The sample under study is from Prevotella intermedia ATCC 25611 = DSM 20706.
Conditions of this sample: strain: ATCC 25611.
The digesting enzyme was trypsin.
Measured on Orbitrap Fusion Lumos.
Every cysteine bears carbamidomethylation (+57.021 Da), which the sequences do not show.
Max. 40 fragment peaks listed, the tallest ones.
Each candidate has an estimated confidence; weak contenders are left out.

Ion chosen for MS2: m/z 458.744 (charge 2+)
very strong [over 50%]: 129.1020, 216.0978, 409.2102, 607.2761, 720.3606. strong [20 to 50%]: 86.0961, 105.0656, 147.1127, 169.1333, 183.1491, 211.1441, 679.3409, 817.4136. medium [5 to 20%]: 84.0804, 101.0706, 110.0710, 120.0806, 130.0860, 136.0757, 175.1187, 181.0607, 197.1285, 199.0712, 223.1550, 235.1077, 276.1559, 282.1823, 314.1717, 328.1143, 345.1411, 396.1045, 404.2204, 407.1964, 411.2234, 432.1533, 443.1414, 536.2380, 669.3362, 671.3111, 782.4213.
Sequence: VPLAEMEK [almost certain, 99%]
Molecular formula: C40H69N9O13S; Backbone bonds with an ion: 7 of 7; Observed mass: 915.473 Da; Specificity: one end was not made by the enzyme; Stretches of unproven order: none
Identified fragments:
ion	m/z
immonium K-NH3	84.0804
immonium L/I	86.0961
y1-H2O	129.1020
y1-NH3	130.0860
y1	147.1127
a2	169.1333
internal PL-CO	183.1491
b2	197.1285
internal PL	211.1441
y2	276.1559
internal PLA	282.1823
internal LAE	314.1717
y3	407.1964
y7 2+	409.2102
internal PLAE	411.2234
y4	536.2380
y5	607.2761
internal PLAEME	671.3111
y6	720.3606
y7	817.4136